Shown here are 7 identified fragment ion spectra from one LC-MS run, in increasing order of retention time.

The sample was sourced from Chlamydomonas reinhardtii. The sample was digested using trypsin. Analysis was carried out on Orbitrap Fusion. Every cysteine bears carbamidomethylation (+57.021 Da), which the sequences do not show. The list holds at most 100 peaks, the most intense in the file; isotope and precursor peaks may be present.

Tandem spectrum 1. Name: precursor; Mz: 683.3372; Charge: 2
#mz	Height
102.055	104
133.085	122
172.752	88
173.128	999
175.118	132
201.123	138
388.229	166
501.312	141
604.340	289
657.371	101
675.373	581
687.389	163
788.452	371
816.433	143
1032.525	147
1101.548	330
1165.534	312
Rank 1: SIDDM[Oxidation]LANITTR [fairly confident]
Precursor error: -0.5 ppm; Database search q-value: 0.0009
Fragment annotation:
173.128	a2
175.118	y1
201.123	b2
604.340	y5
657.371	y6-H2O
675.373	y6
788.452	y7
1032.525	y9-H2O
1101.548	y10-CH4SO
1165.534	y10

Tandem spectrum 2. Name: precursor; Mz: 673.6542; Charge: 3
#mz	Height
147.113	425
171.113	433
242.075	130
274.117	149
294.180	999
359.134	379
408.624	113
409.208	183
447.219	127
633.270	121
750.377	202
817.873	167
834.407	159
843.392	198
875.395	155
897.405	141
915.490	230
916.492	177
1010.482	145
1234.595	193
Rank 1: IGVDAEEASHLM[Oxidation]NNLDFK [confident]
Precursor error: -0.4 ppm; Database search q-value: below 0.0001
Fragment annotation:
147.113	y1
171.113	b2
294.180	y2
409.208	y3
750.377	y6
817.873	y14++
843.392	y15-CH4SO++
875.395	y15++
897.405	y7
1010.482	y8
1234.595	y10

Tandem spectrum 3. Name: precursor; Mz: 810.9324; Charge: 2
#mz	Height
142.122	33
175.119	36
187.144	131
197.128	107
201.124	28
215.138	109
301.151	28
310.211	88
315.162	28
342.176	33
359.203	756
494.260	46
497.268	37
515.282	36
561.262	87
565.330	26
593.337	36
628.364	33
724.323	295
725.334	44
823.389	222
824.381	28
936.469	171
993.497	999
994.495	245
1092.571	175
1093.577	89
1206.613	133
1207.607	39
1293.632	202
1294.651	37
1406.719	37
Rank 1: LTLSNVGLVYSDPSR [confident]
Precursor error: -1.0 ppm; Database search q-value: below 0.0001
Fragment annotation:
175.119	y1
187.144	a2
197.128	b2-H2O
201.124	int LS
215.138	b2
301.151	int SNV
310.211	b3-H2O
342.176	y3-NH3
359.203	y3
561.262	y5
628.364	b6
724.323	y6
823.389	y7
936.469	y8
993.497	y9
994.495	y9 isotope
1092.571	y10
1093.577	y10 isotope
1206.613	y11
1207.607	y11 isotope
1293.632	y12
1406.719	y13

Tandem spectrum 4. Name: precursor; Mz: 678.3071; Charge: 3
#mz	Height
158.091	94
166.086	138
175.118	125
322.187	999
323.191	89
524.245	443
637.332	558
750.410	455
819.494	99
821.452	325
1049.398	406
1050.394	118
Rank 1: M[Oxidation]ATYHANDEYALLSDFR [fairly confident]
Precursor error: -0.1 ppm; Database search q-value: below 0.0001
Fragment annotation:
158.091	y1-NH3
175.118	y1
322.187	y2
323.191	y2 isotope
524.245	y4
637.332	y5
750.410	y6
821.452	y7
1049.398	b9
1050.394	b9 isotope

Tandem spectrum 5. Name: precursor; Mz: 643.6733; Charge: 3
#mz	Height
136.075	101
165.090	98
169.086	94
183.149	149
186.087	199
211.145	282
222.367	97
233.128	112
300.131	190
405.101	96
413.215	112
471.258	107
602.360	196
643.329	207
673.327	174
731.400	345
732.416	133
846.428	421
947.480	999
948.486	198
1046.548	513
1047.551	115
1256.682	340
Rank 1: ANNLPYPLVTDENSILR [confident]
Precursor error: -1.2 ppm; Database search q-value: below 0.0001
Fragment annotation:
136.075	imm. Y
183.149	int LP-CO
186.087	b2
211.145	int LP
300.131	b3
413.215	b4
471.258	int LPYP
602.360	y5
673.327	b6
731.400	y6
846.428	y7
947.480	y8
948.486	y8 isotope
1046.548	y9
1047.551	y9 isotope
1256.682	y11

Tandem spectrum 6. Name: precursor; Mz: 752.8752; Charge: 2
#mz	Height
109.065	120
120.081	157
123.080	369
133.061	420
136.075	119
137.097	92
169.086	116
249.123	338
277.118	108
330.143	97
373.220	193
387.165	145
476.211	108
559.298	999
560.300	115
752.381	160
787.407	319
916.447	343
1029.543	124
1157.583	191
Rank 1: EFAGALELDWPTR [confident]
Precursor error: +0.0 ppm; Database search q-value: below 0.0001
Fragment annotation:
120.081	imm. F
249.123	a2
277.118	b2
330.143	b3-H2O
373.220	y3
387.165	b4-H2O
476.211	b5
559.298	y4
560.300	y4 isotope
787.407	y6
916.447	y7
1029.543	y8
1157.583	y10

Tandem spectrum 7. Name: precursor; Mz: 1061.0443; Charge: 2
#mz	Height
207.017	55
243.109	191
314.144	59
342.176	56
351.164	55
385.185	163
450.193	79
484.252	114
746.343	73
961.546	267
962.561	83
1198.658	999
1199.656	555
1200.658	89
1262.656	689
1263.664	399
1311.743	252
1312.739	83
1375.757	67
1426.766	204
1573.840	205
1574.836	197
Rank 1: AANQVFDLPGM[Oxidation]PLSLFAASR [fairly confident]
Precursor error: +0.7 ppm; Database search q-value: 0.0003
Fragment annotation:
314.144	int ANQ
342.176	int NQV
385.185	b4
484.252	b5
746.343	b7
961.546	y9
1198.658	y12-CH4SO
1199.656	y12-CH4SO isotope
1200.658	y12-CH4SO 2nd isotope
1262.656	y12
1263.664	y12 isotope
1311.743	y13-CH4SO
1312.739	y13-CH4SO isotope
1375.757	y13
1426.766	y14-CH4SO
1573.840	y15-CH4SO
1574.836	y15-CH4SO isotope